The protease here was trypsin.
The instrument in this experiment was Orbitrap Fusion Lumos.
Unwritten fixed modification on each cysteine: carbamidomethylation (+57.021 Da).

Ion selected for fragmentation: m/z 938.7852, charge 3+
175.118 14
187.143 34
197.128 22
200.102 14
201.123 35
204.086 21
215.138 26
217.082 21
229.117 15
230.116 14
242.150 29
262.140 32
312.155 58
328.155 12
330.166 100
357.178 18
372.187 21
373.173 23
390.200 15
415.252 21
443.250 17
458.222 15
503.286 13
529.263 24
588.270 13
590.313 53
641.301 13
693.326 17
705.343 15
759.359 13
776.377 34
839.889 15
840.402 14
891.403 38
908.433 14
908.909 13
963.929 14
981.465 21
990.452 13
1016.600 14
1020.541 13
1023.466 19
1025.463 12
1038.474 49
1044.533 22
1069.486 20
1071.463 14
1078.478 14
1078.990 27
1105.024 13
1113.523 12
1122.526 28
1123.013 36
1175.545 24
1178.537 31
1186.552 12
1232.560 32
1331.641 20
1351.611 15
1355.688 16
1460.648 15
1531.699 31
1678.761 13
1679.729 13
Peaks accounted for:
m/z 262.140: y2 +DK
m/z 390.200: y3 +Q
m/z 503.286: y4 +L
m/z 590.313: y5 +S
m/z 705.343: y6 +D
m/z 776.377: y7 +A
m/z 891.403: y8 +D
m/z 1038.474: y9 +F
m/z 1175.545: y10 +H
m/z 588.270: y10(2+)
m/z 1232.560: y11 +G
m/z 1331.641: y12 +V
m/z 1460.648: y13 +E
m/z 1531.699: y14 +A
m/z 1678.761: y15 +F
m/z 839.889: y15(2+)
m/z 908.433: y16(2+) +H
m/z 1122.526: y20(2+)
m/z 1186.552: y21(2+) +Q
m/z 215.138: b2 +IT
m/z 330.166: b3 +D
m/z 443.250: b4 +L
m/z 372.187: y3-H2O
m/z 373.173: y3-NH3
m/z 759.359: y7-NH3
m/z 963.929: y17-NH3(2+)
m/z 1078.478: y19-NH3(2+)
m/z 1113.523: y20-H2O(2+)
m/z 197.128: b2-H2O
m/z 312.155: b3-H2O
m/z 187.143: a2
m/z 415.252: a4
m/z 200.102: internal-QA
m/z 201.123: internal-SL
m/z 217.082: internal-TD
m/z 229.117: internal-DL
m/z 242.150: internal-LQ
m/z 357.178: internal-DLQ
m/z 458.222: internal-TDLQ
Likeliest peptide: ITDLQAQTQHFAEVGHFDADSLQDK (confidence 99%)
Modified residues: none | Molecular formula: C122H184N34O43 | Calculated mass: 2813.3257 Da | Precursor mass error: +2.9 ppm | Neutral mass: 2813.334 Da